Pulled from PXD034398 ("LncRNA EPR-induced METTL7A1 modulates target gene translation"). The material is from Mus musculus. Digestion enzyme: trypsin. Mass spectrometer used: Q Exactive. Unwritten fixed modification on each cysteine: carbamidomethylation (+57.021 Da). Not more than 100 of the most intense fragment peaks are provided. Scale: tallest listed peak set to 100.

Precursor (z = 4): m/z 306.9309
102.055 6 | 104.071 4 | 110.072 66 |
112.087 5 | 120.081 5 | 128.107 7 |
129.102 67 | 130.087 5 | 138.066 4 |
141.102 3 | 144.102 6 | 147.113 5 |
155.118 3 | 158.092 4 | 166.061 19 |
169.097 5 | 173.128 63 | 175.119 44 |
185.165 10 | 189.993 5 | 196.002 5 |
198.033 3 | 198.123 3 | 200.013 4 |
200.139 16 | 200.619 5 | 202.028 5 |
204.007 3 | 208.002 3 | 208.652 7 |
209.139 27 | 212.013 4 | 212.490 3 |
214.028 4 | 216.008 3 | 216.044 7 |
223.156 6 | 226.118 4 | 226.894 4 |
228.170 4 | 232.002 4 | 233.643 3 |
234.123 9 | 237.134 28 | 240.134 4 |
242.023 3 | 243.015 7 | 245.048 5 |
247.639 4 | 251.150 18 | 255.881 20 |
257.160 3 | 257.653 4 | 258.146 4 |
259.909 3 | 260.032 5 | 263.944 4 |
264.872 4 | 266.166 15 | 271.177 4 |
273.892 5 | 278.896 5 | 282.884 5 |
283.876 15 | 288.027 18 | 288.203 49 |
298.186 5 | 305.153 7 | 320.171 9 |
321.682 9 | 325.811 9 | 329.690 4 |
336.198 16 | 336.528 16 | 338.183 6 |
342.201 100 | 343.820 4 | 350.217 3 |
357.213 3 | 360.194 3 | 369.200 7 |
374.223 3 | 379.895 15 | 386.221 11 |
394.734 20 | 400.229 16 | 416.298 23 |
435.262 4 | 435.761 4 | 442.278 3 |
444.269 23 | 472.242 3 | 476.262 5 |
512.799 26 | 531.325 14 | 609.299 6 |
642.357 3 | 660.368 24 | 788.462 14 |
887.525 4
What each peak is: 175.119 [y1 +R], 288.203 [y2 +I], 416.298 [y3 +K], 208.652 [y3²⁺], 531.325 [y4 +D], 266.166 [y4²⁺], 660.368 [y5 +E], 788.462 [y6 +K], 394.734 [y6²⁺], 887.525 [y7 +V], 444.269 [y7²⁺], 512.799 [y8²⁺ +H], 342.201 [y8³⁺], 379.895 [y9³⁺ +I], 338.183 [b3 +SIH], 158.092 [y1-NH3], 271.177 [y2-NH3], 200.139 [y3-NH3²⁺], 257.160 [y4-H2O²⁺], 257.653 [y4-NH3²⁺], 642.357 [y5-H2O], 321.682 [y5-H2O²⁺], 386.221 [y6-NH3²⁺], 435.262 [y7-H2O²⁺], 320.171 [b3-H2O], 173.128 [a2], 209.139 [internal HV-CO], 223.156 [internal IH-CO], 228.170 [internal VK], 237.134 [internal HV], 240.134 [internal KE-H2O], 251.150 [internal IH], 258.146 [internal KE], 350.217 [internal IHV], 357.213 [internal VKE], 472.242 [internal VKED], 102.055 [imm. E], 110.072 [imm. H], 112.087 [imm. R-NH3]
Possible sequences:
- SIHVKEDKIR, 0.99
PTMs: none | Calculated mass: 1223.6986 Da | Mass error: -3.4 ppm | Matched intensity: 61% | Bond coverage: 9 of 9 | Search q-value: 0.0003 | Species: Mus musculus | Order not shown by the fragments: none